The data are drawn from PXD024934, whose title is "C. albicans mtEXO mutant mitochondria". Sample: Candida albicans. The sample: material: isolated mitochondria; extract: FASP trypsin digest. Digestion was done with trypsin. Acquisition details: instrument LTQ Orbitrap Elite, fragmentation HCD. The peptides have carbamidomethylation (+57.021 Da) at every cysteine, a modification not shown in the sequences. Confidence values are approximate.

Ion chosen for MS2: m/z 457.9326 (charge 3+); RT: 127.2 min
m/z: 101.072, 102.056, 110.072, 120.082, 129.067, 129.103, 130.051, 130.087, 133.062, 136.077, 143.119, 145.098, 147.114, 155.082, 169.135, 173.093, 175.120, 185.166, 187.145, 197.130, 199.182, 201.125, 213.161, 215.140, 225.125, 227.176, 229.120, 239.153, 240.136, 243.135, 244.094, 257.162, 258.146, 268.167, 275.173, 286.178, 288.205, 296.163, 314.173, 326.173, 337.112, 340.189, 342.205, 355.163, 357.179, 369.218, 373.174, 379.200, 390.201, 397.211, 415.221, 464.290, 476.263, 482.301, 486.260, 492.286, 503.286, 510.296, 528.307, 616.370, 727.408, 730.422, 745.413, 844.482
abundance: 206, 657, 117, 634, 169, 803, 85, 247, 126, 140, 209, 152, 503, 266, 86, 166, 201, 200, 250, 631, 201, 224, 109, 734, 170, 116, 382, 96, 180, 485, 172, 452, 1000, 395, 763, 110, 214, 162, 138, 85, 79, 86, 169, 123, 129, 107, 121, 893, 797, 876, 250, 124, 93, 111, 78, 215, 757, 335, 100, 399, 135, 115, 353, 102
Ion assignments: 101.072 = imm. Q | 102.056 = a1 | 129.103 = y1-H2O | 130.087 = y1-NH3 | 145.098 = internal-AT-CO | 147.114 = y1 | 155.082 = internal-AT-H2O | 173.093 = internal-AT | 185.166 = internal-IV-CO | 199.182 = internal-II-CO | 201.125 = internal-VE-CO | 213.161 = internal-IV | 215.140 = a2 | 225.125 = b2-H2O | 227.176 = internal-II | 229.120 = internal-VE | 243.135 = b2 | 244.094 = internal-DQ | 257.162 = y2-H2O | 258.146 = y2-NH3 | 275.173 = y2 | 286.178 = a3 | 296.163 = b3-H2O | 314.173 = b3 | 342.205 = internal-IVE | 357.179 = internal-IDQ | 373.174 = y3-NH3 | 390.201 = y3 | 397.211 = b4-H2O | 415.221 = b4 | 486.260 = y4-NH3 | 503.286 = y4 | 510.296 = b5-H2O | 528.307 = b5 | 616.370 = y5 | 727.408 = y6-H2O | 745.413 = y6 | 844.482 = y7
Candidate: ELATIVEIIDQK
Match confidence: secure, 99%
PTMs: none | Precursor error: +7.5 ppm | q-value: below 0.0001 | Taxon: Candida albicans | Order not shown by the fragments: E1-L2